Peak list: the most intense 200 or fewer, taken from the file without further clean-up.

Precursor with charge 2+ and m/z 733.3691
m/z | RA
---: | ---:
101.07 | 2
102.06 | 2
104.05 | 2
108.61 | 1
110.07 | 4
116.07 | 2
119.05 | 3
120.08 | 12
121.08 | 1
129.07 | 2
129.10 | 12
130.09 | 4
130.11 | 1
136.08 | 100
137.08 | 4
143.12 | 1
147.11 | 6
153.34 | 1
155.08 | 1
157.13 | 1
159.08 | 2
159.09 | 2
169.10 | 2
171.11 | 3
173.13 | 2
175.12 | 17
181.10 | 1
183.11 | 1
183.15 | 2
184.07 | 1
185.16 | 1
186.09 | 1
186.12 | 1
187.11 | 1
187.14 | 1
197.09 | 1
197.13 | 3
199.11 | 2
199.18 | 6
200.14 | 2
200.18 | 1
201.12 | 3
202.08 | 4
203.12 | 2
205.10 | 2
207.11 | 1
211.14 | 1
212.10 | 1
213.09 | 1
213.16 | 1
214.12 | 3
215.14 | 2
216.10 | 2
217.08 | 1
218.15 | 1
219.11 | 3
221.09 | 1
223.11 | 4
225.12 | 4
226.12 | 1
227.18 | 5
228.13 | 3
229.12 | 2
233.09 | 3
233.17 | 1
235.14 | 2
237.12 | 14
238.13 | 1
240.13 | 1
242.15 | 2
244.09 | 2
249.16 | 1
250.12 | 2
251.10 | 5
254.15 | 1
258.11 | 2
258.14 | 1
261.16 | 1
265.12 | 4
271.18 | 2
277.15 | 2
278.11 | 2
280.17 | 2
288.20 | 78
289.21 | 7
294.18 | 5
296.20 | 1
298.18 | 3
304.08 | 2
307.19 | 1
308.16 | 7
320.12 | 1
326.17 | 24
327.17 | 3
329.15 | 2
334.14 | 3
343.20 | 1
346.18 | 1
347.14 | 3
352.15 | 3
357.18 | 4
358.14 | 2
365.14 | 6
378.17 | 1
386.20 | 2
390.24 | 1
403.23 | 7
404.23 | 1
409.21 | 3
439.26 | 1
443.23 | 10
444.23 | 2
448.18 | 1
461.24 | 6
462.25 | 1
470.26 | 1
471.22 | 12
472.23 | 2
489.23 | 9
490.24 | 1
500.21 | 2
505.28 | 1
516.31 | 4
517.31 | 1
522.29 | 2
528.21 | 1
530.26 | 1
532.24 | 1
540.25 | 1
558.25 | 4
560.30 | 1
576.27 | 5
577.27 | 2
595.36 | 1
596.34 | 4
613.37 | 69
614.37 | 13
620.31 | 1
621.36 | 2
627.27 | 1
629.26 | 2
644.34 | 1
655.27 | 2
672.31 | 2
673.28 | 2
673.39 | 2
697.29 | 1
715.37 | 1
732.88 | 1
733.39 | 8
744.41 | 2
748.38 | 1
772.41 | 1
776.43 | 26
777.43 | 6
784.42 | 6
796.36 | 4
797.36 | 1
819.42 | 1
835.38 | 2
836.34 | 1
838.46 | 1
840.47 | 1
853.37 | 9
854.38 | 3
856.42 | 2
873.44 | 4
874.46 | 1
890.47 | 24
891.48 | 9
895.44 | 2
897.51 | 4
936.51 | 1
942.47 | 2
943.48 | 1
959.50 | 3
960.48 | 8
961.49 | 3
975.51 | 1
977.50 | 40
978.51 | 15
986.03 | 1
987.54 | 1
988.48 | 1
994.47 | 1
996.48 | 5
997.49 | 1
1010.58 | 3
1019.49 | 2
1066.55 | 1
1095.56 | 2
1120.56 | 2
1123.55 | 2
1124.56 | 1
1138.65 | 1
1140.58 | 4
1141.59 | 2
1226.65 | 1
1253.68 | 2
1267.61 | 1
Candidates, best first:
#1 (-17.03)-QLTYSNYPLDIR, firm, 99%
Molecular formula: C67H100N16O21
Calculated mass: 1464.7249 Da
Error: -0.9 ppm
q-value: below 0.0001
Protein: Gliding motility-associated C-terminal domain-containing protein (SAMN05192540_3848, A0A1H4UNN7)
Precursor neutral mass: 1464.724 Da
Order not fixed by the main ion series: Q1-L2
Fragment annotation: 175.12 (y1) | 288.20 (y2) | 403.23 (y3) | 516.31 (y4) | 613.37 (y5) | 776.43 (y6) | 890.47 (y7) | 977.50 (y8) | 1140.58 (y9) | 225.12 (b2) | 326.17 (b3) | 489.23 (b4) | 576.27 (b5) | 853.37 (b7) | 271.18 (y2-NH3) | 386.20 (y3-NH3) | 595.36 (y5-H2O) | 596.34 (y5-NH3) | 873.44 (y7-NH3) | 959.50 (y8-H2O) | 960.48 (y8-NH3) | 1123.55 (y9-NH3) | 207.11 (b2-H2O) | 308.16 (b3-H2O) | 471.22 (b4-H2O) | 558.25 (b5-H2O) | 672.31 (b6-H2O) | 673.28 (b6-NH3) | 836.34 (b7-NH3) | 197.13 (a2) | 298.18 (a3) | 461.24 (a4) | 183.15 (internal-PL-CO) | 184.07 (internal-SN-H2O) | 187.14 (internal-LT-CO) | 201.12 (internal-LD-CO) | 202.08 (internal-SN) | 211.14 (internal-PL) | 215.14 (internal-LT) | 223.11 (internal-YS-CO) | 229.12 (internal-LD) | 233.09 (internal-YS-H2O) | 237.12 (internal-TY-CO) | 250.12 (internal-NY-CO) | 251.10 (internal-YS) | 265.12 (internal-TY) | 278.11 (internal-NY) | 334.14 (internal-TYS-H2O) | 347.14 (internal-YSN-H2O) | 352.15 (internal-TYS) | 365.14 (internal-YSN) | 439.26 (internal-PLDI) | 101.07 (imm(Q)) | 136.08 (imm(Y)) | 137.08 (imm(Y) 13C) | 238.13 (internal-TY-CO 13C) | 289.21 (y2 13C) | 327.17 (b3 13C) | 404.23 (y3 13C) | 462.25 (a4 13C) | 472.23 (b4-H2O 13C) | 490.24 (b4 13C) | 577.27 (b5 13C) | 614.37 (y5 13C) | 777.43 (y6 13C) | 854.38 (b7 13C) | 891.48 (y7 13C) | 961.49 (y8-NH3 13C) | 978.51 (y8 13C) | 1124.56 (y9-NH3 13C) | 1141.59 (y9 13C)

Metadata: The sample originates from Maribacter sp. MAR_2009_72. Sample details: strain: MAR_2009_72 (DSM 29384); material: cells; medium: HaHa_100V with 0.3 g/L casamino acids; treatment: galactose; dose: 2 g/L; time: harvest at OD600 0.25. Digestion protease: trypsin. Which instrument and fragmentation? Q Exactive HF and HCD.